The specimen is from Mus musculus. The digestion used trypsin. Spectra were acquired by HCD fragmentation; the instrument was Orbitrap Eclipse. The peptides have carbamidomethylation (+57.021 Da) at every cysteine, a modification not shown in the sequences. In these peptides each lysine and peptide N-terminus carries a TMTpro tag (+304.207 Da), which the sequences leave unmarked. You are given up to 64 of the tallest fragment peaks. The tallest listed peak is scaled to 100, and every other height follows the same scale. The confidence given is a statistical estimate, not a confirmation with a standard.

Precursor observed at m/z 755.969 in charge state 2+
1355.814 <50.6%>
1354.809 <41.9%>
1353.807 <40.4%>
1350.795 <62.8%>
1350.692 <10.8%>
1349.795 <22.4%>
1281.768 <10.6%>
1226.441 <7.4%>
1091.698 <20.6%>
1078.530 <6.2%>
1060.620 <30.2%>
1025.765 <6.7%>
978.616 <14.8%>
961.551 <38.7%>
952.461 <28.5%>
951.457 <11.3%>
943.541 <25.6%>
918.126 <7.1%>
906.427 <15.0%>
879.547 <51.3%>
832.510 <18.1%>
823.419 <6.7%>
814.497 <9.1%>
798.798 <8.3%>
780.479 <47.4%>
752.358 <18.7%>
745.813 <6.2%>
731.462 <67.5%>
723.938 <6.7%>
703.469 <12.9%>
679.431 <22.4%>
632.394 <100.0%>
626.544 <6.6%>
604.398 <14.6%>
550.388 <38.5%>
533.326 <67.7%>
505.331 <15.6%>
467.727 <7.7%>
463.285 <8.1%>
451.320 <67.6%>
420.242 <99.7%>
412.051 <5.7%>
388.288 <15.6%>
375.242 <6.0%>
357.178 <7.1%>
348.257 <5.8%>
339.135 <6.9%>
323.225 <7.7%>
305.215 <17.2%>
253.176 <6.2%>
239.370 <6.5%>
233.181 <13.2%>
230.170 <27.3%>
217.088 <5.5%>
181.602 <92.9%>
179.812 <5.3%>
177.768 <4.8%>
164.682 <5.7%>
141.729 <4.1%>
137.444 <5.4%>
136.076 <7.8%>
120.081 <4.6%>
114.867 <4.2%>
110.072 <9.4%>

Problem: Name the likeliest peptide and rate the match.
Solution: DIVVTEVK [99%]

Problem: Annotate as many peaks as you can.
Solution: y1 = 451.32, y2 = 550.39, y3 = 679.43, y4 = 780.48, y5 = 879.55, y6 = 978.62, y7 = 1091.70, b1 = 420.24, b2 = 533.33, b3 = 632.39, b4 = 731.46, b5 = 832.51, b6 = 961.55, b7 = 1060.62, b5-H2O = 814.50, b6-H2O = 943.54, a2 = 505.33, a3 = 604.40, a4 = 703.47, cleaved tag = 305.22

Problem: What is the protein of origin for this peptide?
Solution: Molybdenum cofactor biosynthesis protein 1 (Mocs1, Q5RKZ7), residues 614 to 621.

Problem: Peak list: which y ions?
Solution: y1, y2, y3, y4, y5, y6 and y7.